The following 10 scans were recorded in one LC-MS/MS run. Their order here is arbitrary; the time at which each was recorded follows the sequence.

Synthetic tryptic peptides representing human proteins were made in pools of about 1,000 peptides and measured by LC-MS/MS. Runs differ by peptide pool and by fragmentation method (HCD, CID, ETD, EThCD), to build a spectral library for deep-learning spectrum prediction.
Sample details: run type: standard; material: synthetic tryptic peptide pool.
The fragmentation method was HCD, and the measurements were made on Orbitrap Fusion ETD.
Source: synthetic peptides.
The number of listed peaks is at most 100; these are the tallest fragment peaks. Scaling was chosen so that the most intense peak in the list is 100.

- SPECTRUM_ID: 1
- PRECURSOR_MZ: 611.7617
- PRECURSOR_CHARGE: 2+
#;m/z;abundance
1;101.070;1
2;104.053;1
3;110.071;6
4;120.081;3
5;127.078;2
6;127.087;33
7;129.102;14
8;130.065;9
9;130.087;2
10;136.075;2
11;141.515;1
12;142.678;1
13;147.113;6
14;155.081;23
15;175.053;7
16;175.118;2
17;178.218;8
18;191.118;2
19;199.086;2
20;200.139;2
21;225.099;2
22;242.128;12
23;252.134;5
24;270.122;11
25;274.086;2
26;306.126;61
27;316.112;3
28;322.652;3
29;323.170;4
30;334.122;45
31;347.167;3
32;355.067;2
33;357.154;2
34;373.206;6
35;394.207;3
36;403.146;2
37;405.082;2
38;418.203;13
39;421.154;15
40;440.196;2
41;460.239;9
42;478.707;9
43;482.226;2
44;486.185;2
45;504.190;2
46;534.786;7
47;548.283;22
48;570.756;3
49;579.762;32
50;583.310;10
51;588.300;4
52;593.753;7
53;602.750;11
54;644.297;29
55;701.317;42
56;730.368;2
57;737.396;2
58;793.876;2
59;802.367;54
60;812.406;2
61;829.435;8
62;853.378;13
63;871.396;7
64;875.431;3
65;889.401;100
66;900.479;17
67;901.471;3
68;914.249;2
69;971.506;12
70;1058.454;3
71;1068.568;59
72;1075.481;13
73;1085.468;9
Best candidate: M[+15.9949]WSTGPEARDG
Est. probability: 99%
Competing matches: -
Assigned peaks:
- y9, 889.40
- a2, 306.13
- y8, 802.37
- b2, 334.12
- y7, 701.32
- internal GP-CO, 127.09
- precursor-CH4SO^2, 579.76
- y6, 644.30
- internal GP, 155.08
- b3, 421.15
- y4, 418.20
- y10, 1075.48
- precursor-H2O^2, 602.75
- b2-CH4SO, 270.12
- y9-H2O, 871.40
- y3, 347.17
- y10-NH3, 1058.45
- y6^2, 322.65
- b2-H2O, 316.11
- b3-CH4SO, 357.15
- b4-H2O, 504.19
- b3-H2O, 403.15
- imm(M), 104.05
Elution time: 19.7 minutes

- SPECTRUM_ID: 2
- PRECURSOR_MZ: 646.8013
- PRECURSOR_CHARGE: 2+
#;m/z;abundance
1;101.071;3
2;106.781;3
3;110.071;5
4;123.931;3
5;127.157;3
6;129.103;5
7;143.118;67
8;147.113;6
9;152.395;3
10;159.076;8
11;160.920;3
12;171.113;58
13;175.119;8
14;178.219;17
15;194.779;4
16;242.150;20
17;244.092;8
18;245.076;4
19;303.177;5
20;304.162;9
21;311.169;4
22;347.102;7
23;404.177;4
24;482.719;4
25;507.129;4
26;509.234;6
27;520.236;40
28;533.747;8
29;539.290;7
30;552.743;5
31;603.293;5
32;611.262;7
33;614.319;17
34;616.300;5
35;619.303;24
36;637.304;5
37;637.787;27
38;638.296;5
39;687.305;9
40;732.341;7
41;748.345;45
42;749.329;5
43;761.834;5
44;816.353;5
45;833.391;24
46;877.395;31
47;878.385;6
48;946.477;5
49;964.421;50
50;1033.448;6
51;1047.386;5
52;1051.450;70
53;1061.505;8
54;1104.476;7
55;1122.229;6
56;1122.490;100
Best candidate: AVASSEEVSEER
Est. probability: 99%
Competing matches: -
Assigned peaks:
- y10, 1122.49
- y9, 1051.45
- a2, 143.12
- b2, 171.11
- y8, 964.42
- y6, 748.35
- y4, 520.24
- y7, 877.40
- precursor-H2O^2, 637.79
- y5, 619.30
- b3, 242.15
- y2, 304.16
- y1, 175.12
- internal AS, 159.08
- y10-H2O, 1104.48
- y9-H2O, 1033.45
- y7+i, 878.39
- y10-H2O^2, 552.74
- precursor-NH3^2, 638.30
- b4-H2O, 311.17
- y8^2, 482.72
Elution time: 15.7 minutes

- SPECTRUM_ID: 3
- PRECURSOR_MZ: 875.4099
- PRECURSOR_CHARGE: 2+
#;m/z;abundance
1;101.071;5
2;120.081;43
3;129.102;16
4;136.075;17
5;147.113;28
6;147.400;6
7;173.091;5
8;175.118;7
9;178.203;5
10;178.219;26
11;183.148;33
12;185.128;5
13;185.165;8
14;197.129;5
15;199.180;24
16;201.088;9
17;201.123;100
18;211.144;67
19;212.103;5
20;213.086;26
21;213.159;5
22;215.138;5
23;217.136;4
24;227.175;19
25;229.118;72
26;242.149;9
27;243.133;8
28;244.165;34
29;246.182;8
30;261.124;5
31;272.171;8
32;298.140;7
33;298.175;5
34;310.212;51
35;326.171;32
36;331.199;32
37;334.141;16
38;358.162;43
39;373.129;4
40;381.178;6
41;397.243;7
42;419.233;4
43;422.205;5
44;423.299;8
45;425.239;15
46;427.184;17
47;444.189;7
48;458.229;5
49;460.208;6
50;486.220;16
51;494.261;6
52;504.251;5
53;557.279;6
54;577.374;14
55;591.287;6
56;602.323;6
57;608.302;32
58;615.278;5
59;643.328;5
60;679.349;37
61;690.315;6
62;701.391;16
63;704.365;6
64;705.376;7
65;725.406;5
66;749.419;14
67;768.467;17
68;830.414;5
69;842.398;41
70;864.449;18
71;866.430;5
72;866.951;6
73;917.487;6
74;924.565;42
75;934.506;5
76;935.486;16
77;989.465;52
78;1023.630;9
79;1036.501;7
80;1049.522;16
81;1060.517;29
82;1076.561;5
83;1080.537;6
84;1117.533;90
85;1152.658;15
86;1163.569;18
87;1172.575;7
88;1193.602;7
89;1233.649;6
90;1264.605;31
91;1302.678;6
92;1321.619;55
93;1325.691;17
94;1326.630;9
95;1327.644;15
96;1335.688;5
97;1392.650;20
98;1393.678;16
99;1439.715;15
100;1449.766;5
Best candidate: DLEAGFGAFYANYSPK
Est. probability: 99%
Competing matches: -
Assigned peaks:
- a2, 201.12
- y10, 1117.53
- b2, 229.12
- y12, 1321.62
- y8, 989.47
- imm(F), 120.08
- b3, 358.16
- y7, 842.40
- y6, 679.35
- y2, 244.17
- y3, 331.20
- y5, 608.30
- y11, 1264.61
- y9, 1060.52
- y1, 147.11
- y13, 1392.65
- imm(Y), 136.08
- b5, 486.22
- y1-H2O, 129.10
- internal EA, 201.09
- internal LE, 243.13
- y4, 494.26
- y5-NH3, 591.29
- b7, 690.32
- internal LE-CO, 215.14
- internal EA-CO, 173.09
- a5, 458.23
- b6-H2O, 615.28
Elution time: 46.6 minutes

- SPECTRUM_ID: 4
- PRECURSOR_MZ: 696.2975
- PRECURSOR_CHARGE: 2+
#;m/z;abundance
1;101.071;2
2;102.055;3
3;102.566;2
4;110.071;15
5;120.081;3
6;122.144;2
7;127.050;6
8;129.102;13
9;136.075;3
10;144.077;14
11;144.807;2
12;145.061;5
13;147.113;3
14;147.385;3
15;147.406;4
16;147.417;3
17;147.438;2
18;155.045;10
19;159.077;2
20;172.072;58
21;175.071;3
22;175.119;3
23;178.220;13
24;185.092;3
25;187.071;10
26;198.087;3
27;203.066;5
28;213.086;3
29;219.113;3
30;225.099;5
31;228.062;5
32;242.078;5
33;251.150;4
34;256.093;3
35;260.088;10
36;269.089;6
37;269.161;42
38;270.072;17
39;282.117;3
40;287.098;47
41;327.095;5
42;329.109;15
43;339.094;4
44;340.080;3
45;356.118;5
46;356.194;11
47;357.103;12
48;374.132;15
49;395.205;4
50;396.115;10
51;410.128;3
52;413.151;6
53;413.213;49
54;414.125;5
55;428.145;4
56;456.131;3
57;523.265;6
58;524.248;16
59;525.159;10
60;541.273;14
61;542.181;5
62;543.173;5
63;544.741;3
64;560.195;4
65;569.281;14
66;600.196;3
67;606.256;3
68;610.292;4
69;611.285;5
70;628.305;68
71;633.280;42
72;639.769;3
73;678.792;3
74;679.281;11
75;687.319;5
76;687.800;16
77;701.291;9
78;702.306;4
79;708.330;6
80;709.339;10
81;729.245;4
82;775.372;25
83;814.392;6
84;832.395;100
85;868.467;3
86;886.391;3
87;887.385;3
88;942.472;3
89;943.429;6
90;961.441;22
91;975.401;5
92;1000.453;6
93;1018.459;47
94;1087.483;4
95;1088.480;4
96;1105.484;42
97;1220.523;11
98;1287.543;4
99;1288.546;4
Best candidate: NGDSGEGFSQGSHL
Est. probability: 99%
Competing matches: -
Assigned peaks:
- y8, 832.40
- y6, 628.31
- b2, 172.07
- y4, 413.21
- b3, 287.10
- y10, 1018.46
- y11, 1105.48
- y2, 269.16
- y7, 775.37
- y9, 961.44
- b3-NH3, 270.07
- y5-NH3, 524.25
- b4, 374.13
- imm(H), 110.07
- a2, 144.08
- y5, 541.27
- b4-NH3, 357.10
- y12, 1220.52
- y3, 356.19
- b2-NH3, 155.05
- internal GDS, 260.09
- internal GE, 187.07
- internal SG-H2O, 127.05
- y5-H2O, 523.27
- y8-H2O, 814.39
- b3-H2O, 269.09
- y9-H2O, 943.43
- y10-H2O, 1000.45
- b4-H2O, 356.12
- b5-NH3, 414.13
- internal GDS-H2O, 242.08
- b6-NH3, 543.17
- internal DS, 203.07
- b6-H2O, 542.18
- internal SG, 145.06
- internal SH, 225.10
- y11-H2O+i, 1088.48
- y2-H2O, 251.15
- y6-H2O, 610.29
- y11-H2O, 1087.48
- b6, 560.20
- y4-H2O, 395.21
- y11-NH3^2, 544.74
- b7-NH3, 600.20
- imm(E), 102.06
- internal GSH, 282.12
- imm(F), 120.08
- internal DS-CO, 175.07
- imm(Q), 101.07
- internal GE-CO, 159.08
Elution time: 24.5 minutes

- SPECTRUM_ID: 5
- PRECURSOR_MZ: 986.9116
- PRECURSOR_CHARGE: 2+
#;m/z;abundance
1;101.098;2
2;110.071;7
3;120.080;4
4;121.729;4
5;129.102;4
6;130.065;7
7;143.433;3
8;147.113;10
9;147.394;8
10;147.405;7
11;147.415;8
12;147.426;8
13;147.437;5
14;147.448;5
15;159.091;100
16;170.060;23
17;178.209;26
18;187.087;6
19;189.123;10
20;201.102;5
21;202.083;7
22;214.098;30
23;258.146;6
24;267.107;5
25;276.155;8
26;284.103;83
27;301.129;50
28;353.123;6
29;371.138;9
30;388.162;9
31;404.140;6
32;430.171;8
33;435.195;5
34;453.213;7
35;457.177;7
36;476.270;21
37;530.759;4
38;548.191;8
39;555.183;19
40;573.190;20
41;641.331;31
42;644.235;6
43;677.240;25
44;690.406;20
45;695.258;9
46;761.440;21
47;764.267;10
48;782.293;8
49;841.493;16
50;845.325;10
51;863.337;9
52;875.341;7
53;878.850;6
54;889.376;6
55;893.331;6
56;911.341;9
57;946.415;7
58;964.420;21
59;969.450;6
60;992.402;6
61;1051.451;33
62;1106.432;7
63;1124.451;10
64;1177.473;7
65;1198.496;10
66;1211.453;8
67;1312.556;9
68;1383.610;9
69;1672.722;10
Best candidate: WNSSDANFSC[+57.0215]YHESVLG
Est. probability: 99%
Competing matches: -
Assigned peaks:
- imm(W), 159.09
- b2-NH3, 284.10
- b2, 301.13
- y9, 1051.45
- y6, 641.33
- y8, 964.42
- b5-NH3, 573.19
- y10, 1198.50
- y2, 189.12
- y15, 1672.72
- y11, 1312.56
- y12, 1383.61
- b3-NH3, 371.14
- b3, 388.16
- internal YHE, 430.17
- internal SC[+57.0215]YH, 548.19
- y8-H2O, 946.42
- internal HESV, 453.21
- imm(H), 110.07
- internal NS, 202.08
- b4-H2O, 457.18
- internal NSSD, 404.14
- b6-NH3, 644.24
- internal HE, 267.11
- imm(F), 120.08
Elution time: 37.3 minutes

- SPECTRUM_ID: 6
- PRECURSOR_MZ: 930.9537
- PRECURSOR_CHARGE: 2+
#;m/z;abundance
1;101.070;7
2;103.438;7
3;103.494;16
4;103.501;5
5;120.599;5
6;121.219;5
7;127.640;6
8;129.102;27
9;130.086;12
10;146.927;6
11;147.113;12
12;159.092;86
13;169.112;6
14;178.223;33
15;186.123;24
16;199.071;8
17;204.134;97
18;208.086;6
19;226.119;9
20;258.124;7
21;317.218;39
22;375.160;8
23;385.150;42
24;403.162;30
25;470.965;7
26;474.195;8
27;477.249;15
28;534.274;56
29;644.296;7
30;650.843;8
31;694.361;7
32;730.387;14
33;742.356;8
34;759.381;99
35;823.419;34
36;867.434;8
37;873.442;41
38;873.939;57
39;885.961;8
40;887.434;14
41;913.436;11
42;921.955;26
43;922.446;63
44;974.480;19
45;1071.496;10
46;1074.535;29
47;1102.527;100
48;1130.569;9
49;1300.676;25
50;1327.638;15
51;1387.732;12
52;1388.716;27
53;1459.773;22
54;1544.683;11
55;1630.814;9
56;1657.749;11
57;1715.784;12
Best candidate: DTWASGIRSQPQGC[+57.0215]LGK
Est. probability: 99%
Competing matches: -
Assigned peaks:
- b10, 1102.53
- y7, 759.38
- y2, 204.13
- imm(W), 159.09
- precursor-NH3^2, 922.45
- y16^2+i, 873.94
- y5, 534.27
- b3-H2O, 385.15
- y16^2, 873.44
- y3, 317.22
- b3, 403.16
- a10, 1074.54
- y1-H2O, 129.10
- precursor-H2O^2, 921.96
- y12, 1300.68
- y2-H2O, 186.12
- b9, 974.48
- b12, 1327.64
- y4, 477.25
- b8, 887.43
- y1, 147.11
- y13, 1387.73
- y1-NH3, 130.09
- b15, 1657.75
- b14, 1544.68
- internal QP, 226.12
- y10, 1130.57
- b4, 474.20
- y12^2, 650.84
- b2-H2O, 199.07
- y7-NH3, 742.36
- a3, 375.16
- y13^2, 694.36
- imm(Q), 101.07
- internal WA, 258.12
Elution time: 27.7 minutes

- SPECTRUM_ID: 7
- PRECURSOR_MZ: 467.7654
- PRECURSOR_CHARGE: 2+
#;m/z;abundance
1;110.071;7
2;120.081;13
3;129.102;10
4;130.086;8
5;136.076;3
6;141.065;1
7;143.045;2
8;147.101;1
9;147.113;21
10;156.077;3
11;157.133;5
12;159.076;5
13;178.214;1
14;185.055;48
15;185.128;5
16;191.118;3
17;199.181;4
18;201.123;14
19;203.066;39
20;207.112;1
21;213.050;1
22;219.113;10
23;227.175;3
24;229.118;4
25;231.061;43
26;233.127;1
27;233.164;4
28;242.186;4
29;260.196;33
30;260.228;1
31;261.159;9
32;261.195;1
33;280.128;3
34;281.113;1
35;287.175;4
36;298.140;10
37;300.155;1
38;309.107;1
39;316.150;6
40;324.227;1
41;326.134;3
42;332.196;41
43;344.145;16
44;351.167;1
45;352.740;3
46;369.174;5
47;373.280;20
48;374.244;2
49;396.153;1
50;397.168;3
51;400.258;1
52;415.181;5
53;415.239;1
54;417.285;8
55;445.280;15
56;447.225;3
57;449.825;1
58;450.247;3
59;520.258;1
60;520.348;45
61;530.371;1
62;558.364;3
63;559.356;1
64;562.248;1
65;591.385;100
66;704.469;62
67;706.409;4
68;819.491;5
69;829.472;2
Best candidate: DDLAFLLK
Est. probability: 99%
Competing matches: -
Assigned peaks:
- y5, 591.39
- y6, 704.47
- y4, 520.35
- b2, 231.06
- internal LAF, 332.20
- a2, 203.07
- y2, 260.20
- y1, 147.11
- y3, 373.28
- b3, 344.15
- internal LAFL, 445.28
- internal DL-CO, 201.12
- imm(F), 120.08
- internal AF, 219.11
- y1-H2O, 129.10
- internal FL, 261.16
- y1-NH3, 130.09
- a3, 316.15
- b4, 415.18
- internal LA, 185.13
- y7, 819.49
- internal LA-CO, 157.13
- internal FL-CO, 233.16
- internal LL-CO, 199.18
- y2-H2O, 242.19
- internal DL, 229.12
- y6^2, 352.74
- b4-H2O, 397.17
- internal AF-CO, 191.12
- internal DLAF, 447.23
- b3-H2O, 326.13
- internal LL, 227.18
- internal FLL, 374.24
- internal DLA, 300.16
- b5, 562.25
- b2-H2O, 213.05
- y2+i, 261.20
Elution time: 46.5 minutes

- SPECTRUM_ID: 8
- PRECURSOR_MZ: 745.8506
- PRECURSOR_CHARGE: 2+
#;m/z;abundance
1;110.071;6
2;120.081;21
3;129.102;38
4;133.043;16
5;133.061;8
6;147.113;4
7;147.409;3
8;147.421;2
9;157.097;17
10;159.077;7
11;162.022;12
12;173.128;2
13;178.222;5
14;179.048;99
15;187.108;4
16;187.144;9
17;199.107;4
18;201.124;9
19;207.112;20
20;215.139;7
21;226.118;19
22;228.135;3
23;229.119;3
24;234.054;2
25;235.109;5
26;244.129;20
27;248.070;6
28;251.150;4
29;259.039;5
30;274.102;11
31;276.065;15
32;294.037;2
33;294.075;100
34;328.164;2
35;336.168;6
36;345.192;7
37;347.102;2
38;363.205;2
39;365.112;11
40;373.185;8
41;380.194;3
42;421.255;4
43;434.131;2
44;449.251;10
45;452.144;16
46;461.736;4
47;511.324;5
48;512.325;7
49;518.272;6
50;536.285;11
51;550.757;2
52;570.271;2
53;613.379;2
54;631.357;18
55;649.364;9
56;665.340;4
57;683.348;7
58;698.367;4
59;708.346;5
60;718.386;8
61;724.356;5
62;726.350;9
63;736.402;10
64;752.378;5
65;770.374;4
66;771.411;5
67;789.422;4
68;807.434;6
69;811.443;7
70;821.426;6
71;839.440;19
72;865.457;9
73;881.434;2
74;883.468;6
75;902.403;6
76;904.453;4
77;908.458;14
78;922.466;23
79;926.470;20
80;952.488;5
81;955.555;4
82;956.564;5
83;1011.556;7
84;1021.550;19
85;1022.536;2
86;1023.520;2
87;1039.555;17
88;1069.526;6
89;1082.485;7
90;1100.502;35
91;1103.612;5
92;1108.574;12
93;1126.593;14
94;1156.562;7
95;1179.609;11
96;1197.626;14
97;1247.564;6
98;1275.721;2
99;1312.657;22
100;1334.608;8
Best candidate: GVSFPTHLSISADC[+57.0215]
Est. probability: 99%
Competing matches: -
Assigned peaks:
- y2, 294.08
- y1, 179.05
- a2, 129.10
- y10, 1100.50
- b13, 1312.66
- imm(F), 120.08
- b9, 926.47
- b3, 244.13
- internal SF-CO, 207.11
- b8, 839.44
- b10-H2O, 1021.55
- b3-H2O, 226.12
- b2, 157.10
- b10, 1039.56
- y4, 452.14
- imm(C(cam)), 133.04
- y2-H2O, 276.07
- b9-H2O, 908.46
- b12, 1197.63
- b11, 1126.59
- b11-H2O, 1108.57
- b12-H2O, 1179.61
- y3, 365.11
- internal PTHLS, 536.29
- internal SAD, 274.10
- internal PTHL, 449.25
- b7, 726.35
- internal PTHLSI, 649.36
- internal LS, 201.12
- y12, 1334.61
- b4-H2O, 373.19
- a8, 811.44
- y10-H2O, 1082.49
- a10, 1011.56
- internal SA, 159.08
- imm(H), 110.07
- internal PTH, 336.17
- b8-H2O, 821.43
- y8, 902.40
- y11, 1247.56
- internal SF, 235.11
- b7-H2O, 708.35
- a7, 698.37
- internal VS, 187.11
- internal PT, 199.11
- internal HL, 251.15
- y4-H2O, 434.13
- internal LS-CO, 173.13
- y3-H2O, 347.10
- y10^2, 550.76
- b10-H2O+i, 1022.54
Elution time: 40.2 minutes

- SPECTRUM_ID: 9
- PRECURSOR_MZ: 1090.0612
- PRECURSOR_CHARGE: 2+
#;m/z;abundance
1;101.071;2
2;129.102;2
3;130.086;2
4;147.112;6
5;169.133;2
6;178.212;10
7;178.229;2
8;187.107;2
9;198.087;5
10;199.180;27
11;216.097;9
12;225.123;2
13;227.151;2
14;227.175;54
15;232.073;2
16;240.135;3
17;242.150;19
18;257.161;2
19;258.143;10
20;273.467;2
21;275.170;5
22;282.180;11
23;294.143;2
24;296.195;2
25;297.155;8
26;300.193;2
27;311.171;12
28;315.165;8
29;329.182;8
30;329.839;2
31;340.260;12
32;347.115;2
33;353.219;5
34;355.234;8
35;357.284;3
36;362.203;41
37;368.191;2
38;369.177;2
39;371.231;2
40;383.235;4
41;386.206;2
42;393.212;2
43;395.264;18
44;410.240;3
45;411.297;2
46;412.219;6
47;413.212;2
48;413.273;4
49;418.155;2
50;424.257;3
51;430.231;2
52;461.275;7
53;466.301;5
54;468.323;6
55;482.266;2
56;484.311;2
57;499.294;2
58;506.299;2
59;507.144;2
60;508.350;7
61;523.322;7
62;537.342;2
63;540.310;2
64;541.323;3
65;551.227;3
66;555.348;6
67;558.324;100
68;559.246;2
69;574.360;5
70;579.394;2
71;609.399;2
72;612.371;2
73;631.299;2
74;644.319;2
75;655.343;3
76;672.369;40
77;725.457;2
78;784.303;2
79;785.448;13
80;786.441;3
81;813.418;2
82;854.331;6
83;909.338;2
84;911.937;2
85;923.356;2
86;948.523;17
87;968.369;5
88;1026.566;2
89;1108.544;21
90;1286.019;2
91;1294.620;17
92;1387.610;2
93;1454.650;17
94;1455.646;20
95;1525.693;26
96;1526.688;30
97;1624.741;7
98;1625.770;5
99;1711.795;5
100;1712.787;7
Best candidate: LLLQSVAC[+57.0215]WC[+57.0215]YLNPVSQK
Est. probability: 99%
Competing matches: -
Assigned peaks:
- y5, 558.32
- b2, 227.18
- y3, 362.20
- y6, 672.37
- y12+i, 1526.69
- a2, 199.18
- y12, 1525.69
- y9, 1108.54
- y11+i, 1455.65
- internal LQ, 242.15
- y10, 1294.62
- y8, 948.52
- y11, 1454.65
- y7, 785.45
- b3, 340.26
- internal NPV, 311.17
- y2-NH3, 258.14
- internal QS, 216.10
- internal LQS, 329.18
- internal QSV, 315.17
- internal LLQ, 355.23
- internal QSV-H2O, 297.16
- y4, 461.28
- y14+i, 1712.79
- y13, 1624.74
- internal PVSQ, 412.22
- b5, 555.35
- b4, 468.32
- y1, 147.11
- internal QS-H2O, 198.09
- y2, 275.17
- y14, 1711.80
- y13+i, 1625.77
- internal LNPV, 424.26
- y6-NH3, 655.34
- y7+i, 786.44
- internal C[+57.0215]YLN, 551.23
- internal C[+57.0215]WC[+57.0215], 507.14
- internal C[+57.0215]W, 347.12
- y1-H2O, 129.10
- internal QSVA, 386.21
- imm(Q), 101.07
- y2-H2O, 257.16
- internal AC[+57.0215]W, 418.16
- y1-NH3, 130.09
- y5-H2O, 540.31
- b7, 725.46
- internal AC[+57.0215], 232.07
- b5-H2O, 537.34
- internal SV, 187.11
Elution time: 51.0 minutes

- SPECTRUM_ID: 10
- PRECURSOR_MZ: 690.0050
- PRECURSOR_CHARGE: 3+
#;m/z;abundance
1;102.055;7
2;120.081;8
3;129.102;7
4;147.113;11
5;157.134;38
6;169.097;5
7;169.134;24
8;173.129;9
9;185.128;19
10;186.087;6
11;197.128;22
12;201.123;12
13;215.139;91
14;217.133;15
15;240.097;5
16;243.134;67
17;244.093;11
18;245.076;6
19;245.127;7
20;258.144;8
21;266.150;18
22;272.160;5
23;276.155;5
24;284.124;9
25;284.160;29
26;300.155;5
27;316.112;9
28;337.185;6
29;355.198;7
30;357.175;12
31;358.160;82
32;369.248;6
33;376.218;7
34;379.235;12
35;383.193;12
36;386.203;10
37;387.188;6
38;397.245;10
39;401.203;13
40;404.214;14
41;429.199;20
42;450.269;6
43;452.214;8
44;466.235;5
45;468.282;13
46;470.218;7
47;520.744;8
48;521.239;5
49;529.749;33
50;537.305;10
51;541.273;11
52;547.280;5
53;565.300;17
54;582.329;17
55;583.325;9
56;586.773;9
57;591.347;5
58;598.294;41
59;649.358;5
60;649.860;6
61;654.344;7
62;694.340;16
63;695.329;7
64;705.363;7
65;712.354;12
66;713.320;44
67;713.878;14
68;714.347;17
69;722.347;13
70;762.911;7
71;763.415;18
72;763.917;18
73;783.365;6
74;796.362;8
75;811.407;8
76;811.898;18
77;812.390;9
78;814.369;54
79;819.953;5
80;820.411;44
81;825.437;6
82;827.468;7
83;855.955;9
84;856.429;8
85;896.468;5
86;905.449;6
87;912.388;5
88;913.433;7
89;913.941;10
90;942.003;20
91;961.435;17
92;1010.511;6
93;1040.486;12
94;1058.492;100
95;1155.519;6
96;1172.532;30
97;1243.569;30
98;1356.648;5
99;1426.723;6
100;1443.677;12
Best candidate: LEDAPVSIANPFTN[+0.9840]GHQEK
Est. probability: 99%
Competing matches: -
Assigned peaks:
- y9, 1058.49
- a2, 215.14
- b3, 358.16
- b2, 243.13
- y7, 814.37
- y15^2, 820.41
- y6, 713.32
- y5, 598.29
- internal IA-CO, 157.13
- y9^2, 529.75
- y10, 1172.53
- y11, 1243.57
- internal PVS, 284.16
- internal PV-CO, 169.13
- internal PV, 197.13
- b4, 429.20
- internal IA, 185.13
- internal PVS-H2O, 266.15
- y15-NH3^2, 811.90
- internal PVSIAN, 582.33
- y8, 961.44
- b7-H2O, 694.34
- internal PF-CO, 217.13
- y3, 404.21
- y13^2, 722.35
- a4, 401.20
- internal PVSIA, 468.28
- internal SI, 201.12
- y13, 1443.68
- b7, 712.35
- internal DAPV, 383.19
- y9-H2O, 1040.49
- y1, 147.11
- y4, 541.27
- y3-H2O, 386.20
- y17^2+i, 913.94
- internal PVSI, 397.25
- internal EDA, 316.11
- internal SI-CO, 173.13
- internal DAP, 284.12
- y10^2, 586.77
- internal PVSIAN+i, 583.33
- y15-NH3^2+i, 812.39
- y9-H2O^2, 520.74
- y7-H2O, 796.36
- y2-H2O, 258.14
- y15-H2O^2, 811.41
- imm(F), 120.08
- y1-H2O, 129.10
- y17^2, 913.43
- internal PF, 245.13
- imm(E), 102.06
- internal APVS, 355.20
- b8, 825.44
- y10-NH3, 1155.52
- y3-NH3, 387.19
- internal ED, 245.08
- internal AN, 186.09
- b10, 1010.51
- internal AP, 169.10
- y12, 1356.65
- b9, 896.47
- y9-NH3^2, 521.24
- y2, 276.16
- internal SIA, 272.16
Elution time: 38.2 minutes